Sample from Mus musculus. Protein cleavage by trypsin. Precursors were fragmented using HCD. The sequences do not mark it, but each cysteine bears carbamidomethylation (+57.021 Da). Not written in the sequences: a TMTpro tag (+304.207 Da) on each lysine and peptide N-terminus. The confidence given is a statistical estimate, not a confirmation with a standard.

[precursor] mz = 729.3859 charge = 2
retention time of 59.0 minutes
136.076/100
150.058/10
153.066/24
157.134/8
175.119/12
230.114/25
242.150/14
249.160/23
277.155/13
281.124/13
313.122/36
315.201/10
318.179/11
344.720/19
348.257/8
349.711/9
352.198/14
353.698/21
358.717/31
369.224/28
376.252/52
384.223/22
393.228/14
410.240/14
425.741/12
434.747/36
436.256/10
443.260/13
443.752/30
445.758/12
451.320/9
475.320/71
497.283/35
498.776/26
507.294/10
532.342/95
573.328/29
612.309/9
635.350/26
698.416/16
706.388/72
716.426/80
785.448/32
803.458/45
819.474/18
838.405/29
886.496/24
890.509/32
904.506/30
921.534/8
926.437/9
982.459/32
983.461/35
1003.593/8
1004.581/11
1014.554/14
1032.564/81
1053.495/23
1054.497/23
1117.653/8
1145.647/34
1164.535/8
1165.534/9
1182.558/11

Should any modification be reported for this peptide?
No modifications to list.

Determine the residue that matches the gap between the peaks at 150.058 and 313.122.
A gap of 163.064 fits tyrosine (Y), residue mass 163.063.

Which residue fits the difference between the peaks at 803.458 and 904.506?
The gap comes to 101.048. The residue that fits is threonine (T), residue mass 101.048.

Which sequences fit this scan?
AVGPSSTQLYM
Confidence in the match: firm, 99%

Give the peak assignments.
136.076 [imm(Y)] | 150.058 [y1] | 230.114 [internal TQ] | 242.150 [internal QL] | 249.160 [internal LY-CO] | 277.155 [internal LY] | 313.122 [y2] | 348.257 [a1] | 376.252 [b1] | 475.320 [b2] | 532.342 [b3] | 698.416 [b5-H2O] | 716.426 [b5] | 785.448 [b6-H2O] | 803.458 [b6] | 886.496 [b7-H2O] | 904.506 [b7] | 926.437 [y8] | 1014.554 [b8-H2O] | 1032.564 [b8] | 1117.653 [a9] | 1145.647 [b9]